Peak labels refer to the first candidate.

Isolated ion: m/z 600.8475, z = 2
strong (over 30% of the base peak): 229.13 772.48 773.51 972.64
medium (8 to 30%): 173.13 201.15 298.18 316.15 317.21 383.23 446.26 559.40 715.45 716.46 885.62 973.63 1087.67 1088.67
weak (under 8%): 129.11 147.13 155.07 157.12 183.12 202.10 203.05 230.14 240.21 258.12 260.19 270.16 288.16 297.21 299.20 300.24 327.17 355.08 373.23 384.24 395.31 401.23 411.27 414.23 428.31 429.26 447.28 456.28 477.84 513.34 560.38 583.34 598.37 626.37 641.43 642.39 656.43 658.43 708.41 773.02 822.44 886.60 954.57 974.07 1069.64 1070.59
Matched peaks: y1 at 147.13; y2 at 260.19; y3 at 317.21; y4 at 446.26; y5 at 559.40; y6 at 658.43; y7 at 715.45; y8 at 772.48; y9 at 885.62; y10 at 972.64; y11 at 1087.67; b2 at 229.13; b3 at 316.15; b7 at 642.39; y1-18 at 129.11; y4-18 at 428.31; y10-18 at 954.57; y10-18(2+) at 477.84; y11-18 at 1069.64; b3-18 at 298.18; b4-18 at 411.27; a2 at 201.15; a3 at 288.16; a4 at 401.23; y4+i at 447.28; y5+i at 560.38; y7+i at 716.46; y9+i at 886.60; y10+i at 973.63; y11+i at 1088.67
Top candidate: IDSLGGVIEGLK
Probability: 99%
Also possible: none found
Chemical formula: C53H93N13O18
Share of listed intensity explained: 74%
Protein: Chemotaxis protein (Nmar_0445, A9A5E2)
Residues: 254-265

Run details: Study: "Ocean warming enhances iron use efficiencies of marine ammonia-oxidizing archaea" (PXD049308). The biological material was derived from Nitrosopumilus maritimus SCM1. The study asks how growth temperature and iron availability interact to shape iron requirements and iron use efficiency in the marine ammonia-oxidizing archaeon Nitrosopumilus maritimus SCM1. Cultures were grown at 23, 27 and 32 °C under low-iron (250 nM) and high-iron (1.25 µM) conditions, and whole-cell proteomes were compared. Recorded for this sample: strain: SCM1; material: whole cells; medium: trace metal clean medium with 1 mM ammonia. Cleavage enzyme: trypsin. Instrument used: Orbitrap Fusion. Low-resolution MS/MS; allow 0.5 m/z on fragment masses.